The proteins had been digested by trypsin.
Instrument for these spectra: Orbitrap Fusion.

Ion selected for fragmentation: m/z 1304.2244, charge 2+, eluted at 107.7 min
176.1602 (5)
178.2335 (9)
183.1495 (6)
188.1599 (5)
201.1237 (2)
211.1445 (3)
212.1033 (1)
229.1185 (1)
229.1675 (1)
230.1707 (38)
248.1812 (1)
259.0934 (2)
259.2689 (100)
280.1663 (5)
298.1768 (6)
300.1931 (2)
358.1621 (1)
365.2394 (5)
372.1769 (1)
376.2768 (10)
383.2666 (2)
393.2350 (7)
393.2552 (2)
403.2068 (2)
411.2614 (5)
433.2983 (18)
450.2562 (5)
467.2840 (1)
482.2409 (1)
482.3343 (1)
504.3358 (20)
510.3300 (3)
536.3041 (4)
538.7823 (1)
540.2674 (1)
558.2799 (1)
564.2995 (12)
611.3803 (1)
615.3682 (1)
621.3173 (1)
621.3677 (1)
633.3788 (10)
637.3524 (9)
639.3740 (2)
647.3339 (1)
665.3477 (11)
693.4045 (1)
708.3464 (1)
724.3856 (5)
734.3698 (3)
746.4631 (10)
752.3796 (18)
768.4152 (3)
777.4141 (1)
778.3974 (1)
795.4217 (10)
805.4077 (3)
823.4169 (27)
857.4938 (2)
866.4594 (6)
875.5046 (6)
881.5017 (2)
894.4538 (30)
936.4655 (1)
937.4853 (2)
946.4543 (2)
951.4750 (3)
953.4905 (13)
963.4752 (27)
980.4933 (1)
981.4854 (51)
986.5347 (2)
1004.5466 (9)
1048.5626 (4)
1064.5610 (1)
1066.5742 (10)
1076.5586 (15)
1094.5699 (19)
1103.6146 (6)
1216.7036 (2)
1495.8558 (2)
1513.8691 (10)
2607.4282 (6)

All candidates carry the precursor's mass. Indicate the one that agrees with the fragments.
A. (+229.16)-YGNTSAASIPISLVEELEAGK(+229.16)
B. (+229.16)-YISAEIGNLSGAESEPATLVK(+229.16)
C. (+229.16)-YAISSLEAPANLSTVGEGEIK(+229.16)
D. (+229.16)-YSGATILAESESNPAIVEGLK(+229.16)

Option: A; peptide: (+229.16)-YGNTSAASIPISLVEELEAGK(+229.16). b and y ions that find a matching peak: 20 for A, 3 for B, 2 for C and 3 for D.

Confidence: very strong, 99%
Annotation:
* 183.1495 = IP-CO internal
* 201.1237 = SI internal
* 211.1445 = IP internal
* 229.1185 = VE internal
* 230.1707 = tag ion
* 259.0934 = EE internal
* 280.1663 = SIP-H2O internal
* 298.1768 = SIP internal
* 300.1931 = SLV internal
* 358.1621 = VEE internal
* 365.2394 = a1
* 372.1769 = EEL internal
* 376.2768 = y1
* 393.2350 = b1
* 411.2614 = SIPI internal
* 433.2983 = y2
* 450.2562 = b2
* 504.3358 = y3
* 510.3300 = PISLV internal
* 536.3041 = a3
* 564.2995 = b3
* 615.3682 = y4-H2O
* 633.3788 = y4
* 637.3524 = a4
* 639.3740 = PISLVE internal
* 647.3339 = b4-H2O
* 665.3477 = b4
* 724.3856 = a5
* 734.3698 = b5-H2O
* 746.4631 = y5
* 752.3796 = b5
* 795.4217 = a6
* 805.4077 = b6-H2O
* 823.4169 = b6
* 857.4938 = y14(2+)
* 866.4594 = a7
* 875.5046 = y6
* 894.4538 = b7
* 953.4905 = a8
* 963.4752 = b8-H2O
* 981.4854 = b8
* 986.5347 = y7-H2O
* 1004.5466 = y7
* 1066.5742 = a9
* 1076.5586 = b9-H2O
* 1094.5699 = b9
* 1103.6146 = y8
* 1216.7036 = y9
* 1495.8558 = y12-H2O
* 1513.8691 = y12
* 2607.4282 = precursor